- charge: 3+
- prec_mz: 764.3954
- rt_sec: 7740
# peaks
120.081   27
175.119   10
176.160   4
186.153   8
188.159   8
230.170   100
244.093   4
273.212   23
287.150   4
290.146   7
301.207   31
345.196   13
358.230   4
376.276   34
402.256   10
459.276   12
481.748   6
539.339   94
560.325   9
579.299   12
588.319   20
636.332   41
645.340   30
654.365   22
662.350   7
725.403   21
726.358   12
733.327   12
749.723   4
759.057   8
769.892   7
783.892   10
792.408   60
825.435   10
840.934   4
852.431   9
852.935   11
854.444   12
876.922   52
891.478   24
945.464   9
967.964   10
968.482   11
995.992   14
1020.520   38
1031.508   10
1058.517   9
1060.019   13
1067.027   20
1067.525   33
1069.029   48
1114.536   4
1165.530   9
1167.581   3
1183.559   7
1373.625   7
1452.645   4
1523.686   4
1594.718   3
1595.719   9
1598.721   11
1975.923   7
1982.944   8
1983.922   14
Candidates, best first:
* [+229.1629]-ATGEGFVEFRNEADYK[+229.1629] (very high, 99%)
PTMs: a TMT 6/10/11-plex tag on the N-terminus and a TMT 6/10/11-plex tag on K16 | Elemental formula: C97[13C]8H157N23[15N]2O32 | Calculated mass: 2290.1636 Da | Error: +0.4 ppm | Species: Homo sapiens | Stretches of unproven order: none
Peaks accounted for: imm. F = 120.081, whole tag = 230.170, NE internal = 244.093, a1 = 273.212, b1 = 301.207, y1 = 376.276, b2 = 402.256, b3 = 459.276, y2 = 539.339, a4 = 560.325, b4 = 588.319, y8++ = 636.332, b5 = 645.340, y3 = 654.365, b10++ = 662.350, y4 = 725.403, b12++ = 783.892, b6 = 792.408, y12++ = 852.431, y12++ isotope = 852.935, y5 = 854.444, b14++ = 876.922, b7 = 891.478, y14++ = 945.464, y6 = 968.482, y15++ = 995.992, b8 = 1020.520, b9 = 1167.581

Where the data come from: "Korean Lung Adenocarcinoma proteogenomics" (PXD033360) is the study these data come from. Organism: Homo sapiens. Conditions of this sample: material: lung tissue; clinical group: never-smoker lung adenocarcinoma without EGFR or ALK alteration; extract: tryptic peptides, high-pH reversed-phase fraction, global proteome; fraction: 5. Enzymatic digestion was performed using trypsin. Measured on Q Exactive (HCD).